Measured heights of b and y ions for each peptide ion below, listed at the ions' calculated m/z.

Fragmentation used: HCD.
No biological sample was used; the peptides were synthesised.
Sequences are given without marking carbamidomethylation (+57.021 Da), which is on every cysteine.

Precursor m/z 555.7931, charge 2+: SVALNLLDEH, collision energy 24
187.11 (59.8) (b2)
258.14 (44.1) (b3)
400.15 (18.9) (y3)
462.74 (13.6) (y8 2+)
513.23 (27.6) (y4)
626.31 (17.5) (y5)
740.36 (50.5) (y6)
853.44 (23.7) (y7)
924.48 (100.0) (y8)

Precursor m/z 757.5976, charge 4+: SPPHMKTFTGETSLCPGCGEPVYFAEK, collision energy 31
147.11 (16.6) (y1)
185.09 (17.9) (b2)
276.16 (4.5) (y2)
347.19 (15.1) (y3)
419.20 (5.7) (b4)
427.23 (38.4) (y7 2+)
494.26 (20.9) (y4)
520.26 (5.0) (y9 2+)
550.24 (4.7) (b5)
607.29 (7.6) (b11 2+)
657.32 (38.2) (y5)
657.81 (11.6) (b12 2+)
677.31 (34.6) (y12 2+)
701.33 (29.6) (b13 2+)
756.39 (9.9) (y6)
779.39 (6.2) (b7)
837.88 (26.3) (b15 2+)
853.45 (100.0) (y7)
926.46 (15.2) (b8)
1039.51 (34.9) (y9)
1199.54 (10.1) (y10)
1256.56 (8.7) (y11)
1353.61 (10.2) (y12)
1514.73 (5.7) (b14)

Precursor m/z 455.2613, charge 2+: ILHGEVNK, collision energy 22
147.11 (7.4) (y1)
227.18 (9.5) (b2)
342.18 (100.0) (y6 2+)
364.23 (13.0) (b3)
398.72 (9.3) (y7 2+)
546.29 (28.3) (y5)
683.35 (39.4) (y6)